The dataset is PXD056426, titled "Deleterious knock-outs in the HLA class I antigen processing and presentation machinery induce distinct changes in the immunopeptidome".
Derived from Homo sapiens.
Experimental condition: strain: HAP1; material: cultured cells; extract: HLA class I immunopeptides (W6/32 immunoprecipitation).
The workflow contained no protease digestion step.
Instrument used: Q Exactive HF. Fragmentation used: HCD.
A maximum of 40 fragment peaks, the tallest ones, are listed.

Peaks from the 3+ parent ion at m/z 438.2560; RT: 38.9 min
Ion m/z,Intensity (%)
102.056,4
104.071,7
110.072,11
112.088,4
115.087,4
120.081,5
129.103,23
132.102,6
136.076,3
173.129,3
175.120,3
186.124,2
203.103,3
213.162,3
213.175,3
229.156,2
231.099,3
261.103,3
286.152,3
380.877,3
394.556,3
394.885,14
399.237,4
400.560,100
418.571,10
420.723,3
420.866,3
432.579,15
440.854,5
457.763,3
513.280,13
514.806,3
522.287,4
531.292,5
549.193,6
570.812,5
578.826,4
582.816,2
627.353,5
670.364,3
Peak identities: 132.102 -> y1+ +L, 531.292 -> y4+ +NER, 457.763 -> y7++ +NIR, 578.826 -> y9++ +EI, 286.152 -> b2+ +RE, 399.237 -> b3+ +I, 513.280 -> b4+ +N, 670.364 -> y5-NH3+, 582.816 -> b9-NH3++, 432.579 -> p-NH3+++, 102.056 -> E immonium, 112.088 -> R-NH3 immonium
Suggested sequence: REINIRNERL
Estimated confidence: secure, 99%
Mods: none
Chemical formula: C54H97N21O17
Calculated monoisotopic mass: 1311.7371 Da
Precursor mass error: +6.9 ppm
Explained intensity: 22%
Bond coverage: 6 of 9
Source protein: Jerky protein homolog-like (JRKL, Q9Y4A0)
Observed mass: 1311.746 Da
Order not shown by the fragments: I5-R6, N7-R9